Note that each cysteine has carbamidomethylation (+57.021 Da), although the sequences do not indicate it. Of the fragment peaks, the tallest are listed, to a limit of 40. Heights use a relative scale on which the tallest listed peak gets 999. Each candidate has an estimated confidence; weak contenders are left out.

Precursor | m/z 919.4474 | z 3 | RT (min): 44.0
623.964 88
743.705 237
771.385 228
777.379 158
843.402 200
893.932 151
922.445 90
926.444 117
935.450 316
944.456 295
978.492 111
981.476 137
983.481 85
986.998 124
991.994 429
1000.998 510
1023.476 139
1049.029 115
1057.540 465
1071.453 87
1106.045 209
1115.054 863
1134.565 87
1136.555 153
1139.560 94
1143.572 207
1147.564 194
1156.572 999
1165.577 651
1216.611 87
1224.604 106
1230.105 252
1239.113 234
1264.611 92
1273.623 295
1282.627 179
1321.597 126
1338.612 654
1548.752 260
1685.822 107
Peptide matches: {"GPLNNW(diox)ATHLSDPLHTTIIDTFSSS": 0.75}
Measured neutral mass: 2755.320 Da
Annotated peaks: b15 2+ = 843.402 | b16 2+ = 893.932 | b17-H2O 2+ = 935.450 | b17 2+ = 944.456 | b18-H2O 2+ = 991.994 | b18 2+ = 1000.998 | b9 = 1023.476 | b19-NH3 2+ = 1049.029 | b19 2+ = 1057.540 | b20-H2O 2+ = 1106.045 | b20 2+ = 1115.054 | b10 = 1136.555 | b21-H2O 2+ = 1156.572 | b21 2+ = 1165.577 | b22-H2O 2+ = 1230.105 | b22 2+ = 1239.113 | b23-H2O 2+ = 1273.623 | b23 2+ = 1282.627 | b12-NH3 = 1321.597 | b12 = 1338.612 | b14 = 1548.752 | b15 = 1685.822

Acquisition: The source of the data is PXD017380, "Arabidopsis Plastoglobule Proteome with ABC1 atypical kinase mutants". The origin of the sample is Arabidopsis thaliana. Conditions of this sample: strain: Col-0; time: 2.5 weeks growth; medium: soil, 16 hour photoperiod. Protease for the digest: trypsin. Acquired on Q Exactive.